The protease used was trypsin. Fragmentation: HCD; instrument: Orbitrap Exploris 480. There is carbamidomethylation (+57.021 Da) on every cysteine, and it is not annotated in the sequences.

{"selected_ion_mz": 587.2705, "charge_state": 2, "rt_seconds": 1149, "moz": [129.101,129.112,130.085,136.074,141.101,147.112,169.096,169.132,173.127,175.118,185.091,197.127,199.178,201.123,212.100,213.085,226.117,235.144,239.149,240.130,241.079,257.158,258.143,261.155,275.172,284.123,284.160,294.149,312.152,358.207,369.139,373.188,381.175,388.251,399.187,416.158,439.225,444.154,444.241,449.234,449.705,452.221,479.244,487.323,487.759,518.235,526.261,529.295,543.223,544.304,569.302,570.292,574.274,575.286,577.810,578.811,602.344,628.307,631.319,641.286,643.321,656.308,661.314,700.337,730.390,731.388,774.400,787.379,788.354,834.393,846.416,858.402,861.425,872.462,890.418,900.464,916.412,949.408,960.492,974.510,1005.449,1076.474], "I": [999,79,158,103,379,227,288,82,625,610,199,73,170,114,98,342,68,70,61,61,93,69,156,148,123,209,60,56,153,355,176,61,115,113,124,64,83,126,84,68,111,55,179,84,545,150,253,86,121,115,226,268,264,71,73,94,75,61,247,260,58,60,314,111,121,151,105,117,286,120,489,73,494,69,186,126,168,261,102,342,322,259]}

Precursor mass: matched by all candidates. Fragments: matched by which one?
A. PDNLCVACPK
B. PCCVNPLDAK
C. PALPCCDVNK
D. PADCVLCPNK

D, PADCVLCPNK. Counting the matched b and y ions gives 3 for A, 2 for B, 5 for C and 14 for D.

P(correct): 99%
What each peak is: {"y1-H2O": 129.101, "y1-NH3": 130.085, "a2": 141.101, "y1": 147.112, "b2": 169.096, "y2": 261.155, "b3": 284.123, "y3": 358.207, "internal-CVL": 373.188, "a4": 416.158, "b4": 444.154, "y4": 518.235, "b5": 543.223, "a6": 628.307, "y5": 631.319, "b6": 656.308, "y6": 730.390, "y7": 890.418, "y8": 1005.449, "y9": 1076.474}